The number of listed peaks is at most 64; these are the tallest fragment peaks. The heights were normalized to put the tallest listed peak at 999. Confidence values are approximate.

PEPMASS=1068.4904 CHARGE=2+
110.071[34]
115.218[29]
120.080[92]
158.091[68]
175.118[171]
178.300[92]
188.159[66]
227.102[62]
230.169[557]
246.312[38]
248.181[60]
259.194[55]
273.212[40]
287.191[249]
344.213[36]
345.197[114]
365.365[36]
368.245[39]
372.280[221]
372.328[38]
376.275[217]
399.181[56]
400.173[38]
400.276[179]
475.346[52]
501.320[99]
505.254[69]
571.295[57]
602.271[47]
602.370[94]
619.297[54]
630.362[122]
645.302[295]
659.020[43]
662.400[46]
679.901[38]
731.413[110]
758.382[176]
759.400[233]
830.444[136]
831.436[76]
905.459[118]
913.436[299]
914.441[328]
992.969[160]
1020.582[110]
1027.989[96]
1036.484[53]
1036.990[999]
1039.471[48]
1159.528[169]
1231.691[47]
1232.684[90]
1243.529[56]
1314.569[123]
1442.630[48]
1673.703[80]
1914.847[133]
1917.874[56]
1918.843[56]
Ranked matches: {"[TMT6plex]-GITEEAM[Oxidation]MDFFNAQMR": "low, 55%", "[TMT6plex]-GITEEAMM[Oxidation]DFFNAQMR": "low, 45%"}
Localization is not certain.
Neutral mass: 2134.966 Da
Assigned peaks for the first candidate: 175.118 is y1, 505.254 is y4, 619.297 is y5, 913.436 is y7, 287.191 is b1, 400.276 is b2, 501.320 is b3, 630.362 is b4, 759.400 is b5, 830.444 is b6, 158.091 is y1-17, 602.271 is y5-17, 259.194 is a1, 372.280 is a2, 602.370 is a4, 731.413 is a5, 1036.484 is p-64^2, 120.080 is Imm-F, 230.169 is cleaved tag, 914.441 is y7+i

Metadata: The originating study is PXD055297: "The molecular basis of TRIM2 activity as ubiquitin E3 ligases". Species in the dataset: Homo sapiens and Mus musculus. Recorded for this sample: method: TMT isobaric labelling, high pH reversed-phase fractionation, nanoLC-MS/MS DDA; fraction: fraction 11. Protease used: trypsin. Fragmentation technique: HCD.